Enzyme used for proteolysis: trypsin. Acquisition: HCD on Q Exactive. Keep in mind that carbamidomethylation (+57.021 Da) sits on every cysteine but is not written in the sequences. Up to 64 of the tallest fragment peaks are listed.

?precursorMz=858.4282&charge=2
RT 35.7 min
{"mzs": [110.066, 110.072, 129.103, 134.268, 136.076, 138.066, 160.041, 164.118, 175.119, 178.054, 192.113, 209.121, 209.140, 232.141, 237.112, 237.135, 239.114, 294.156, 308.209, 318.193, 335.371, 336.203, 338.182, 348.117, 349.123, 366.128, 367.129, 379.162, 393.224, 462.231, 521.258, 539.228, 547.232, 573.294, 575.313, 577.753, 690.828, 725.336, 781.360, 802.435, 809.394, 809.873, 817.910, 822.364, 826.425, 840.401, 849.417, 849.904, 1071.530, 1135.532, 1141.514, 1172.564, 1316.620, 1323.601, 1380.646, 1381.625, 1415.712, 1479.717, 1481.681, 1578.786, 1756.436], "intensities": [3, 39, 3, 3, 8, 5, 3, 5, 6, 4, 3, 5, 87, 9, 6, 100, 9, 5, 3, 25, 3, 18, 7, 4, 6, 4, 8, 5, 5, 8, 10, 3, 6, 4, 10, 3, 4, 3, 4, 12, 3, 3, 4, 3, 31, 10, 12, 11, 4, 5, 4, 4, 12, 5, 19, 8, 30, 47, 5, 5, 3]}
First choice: HVVGSTAM[+15.9949]DQVLTEGR
Confidence in the match: 0.99
Alternative assignments: none found
Molecular formula: C70H118N22O26S
Error: +6.4 ppm
Explained intensity: 73%
Marked peaks: y1 175.119 | y2 232.141 | y4 462.231 | y5 575.313 | y7 802.435 | y10 1135.532 | y12 1323.601 | y13 1380.646 | y13++ 690.828 | y14 1479.717 | y15 1578.786 | b2 237.135 | b3 336.203 | b4 393.224 | b11 1141.514 | y14-CH4SO 1415.712 | b3-H2O 318.193 | b8-H2O 781.360 | a2 209.140 | a3 308.209 | prec-CH4SO++ 826.425 | prec-H2O++ 849.417 | prec-NH3++ 849.904 | imm H 110.072